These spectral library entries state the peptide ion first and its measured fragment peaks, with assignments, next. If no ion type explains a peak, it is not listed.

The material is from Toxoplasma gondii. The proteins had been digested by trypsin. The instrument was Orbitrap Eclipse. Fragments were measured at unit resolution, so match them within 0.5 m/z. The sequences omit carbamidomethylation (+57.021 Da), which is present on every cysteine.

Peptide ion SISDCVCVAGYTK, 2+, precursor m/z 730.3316
173.17 = 100% = a2
798.49 = 51% = y7
539.51 = 50% = y5
721.30 = 50% = p-H2O 2+
468.31 = 42% = y4
1259.63 = 39% = y11
897.51 = 37% = y8
1260.69 = 32% = y11 iso1
799.46 = 27% = y7 iso1
898.55 = 24% = y8 iso1
201.09 = 22% = b2
248.12 = 22% = y2
638.32 = 21% = y6
Estimated probability: 99%

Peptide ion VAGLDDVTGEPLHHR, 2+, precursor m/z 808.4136
946.62 = 100% = y8
659.44 = 82% = y5
845.56 = 51% = y7
1275.77 = 40% = y11
759.15 = 36% = y14 2+
947.60 = 36% = y8 iso1
723.60 = 35% = y13 2+
228.18 = 31% = b3
799.80 = 28% = p-H2O 2+
175.16 = 25% = y1
1160.71 = 24% = y10
312.20 = 24% = y2
1045.66 = 23% = y9
660.51 = 22% = y5 iso1
1276.73 = 21% = y11 iso1
171.14 = 20% = b2
846.56 = 19% = y7 iso1
449.26 = 19% = y3
571.42 = 18% = b6
642.45 = 13% = y5-NH3 or a7
143.14 = 12% = a2
523.40 = 12% = y9 2+
788.52 = 11% = y6
1046.66 = 11% = y9 iso1
1161.74 = 11% = y10 iso1
638.69 = 11% = y11 2+
456.34 = 10% = b5
553.32 = 9% = b6-H2O
1445.87 = 8% = y13
670.42 = 7% = b7
543.35 = 7% = a6
1304.84 = 7% = b13
341.18 = 6% = b4
714.46 = 6% = y13-H2O 2+
694.79 = 6% = y12 2+
1446.85 = 5% = y13 iso1
753.47 = 5% = b8-H2O
Estimated probability: 99%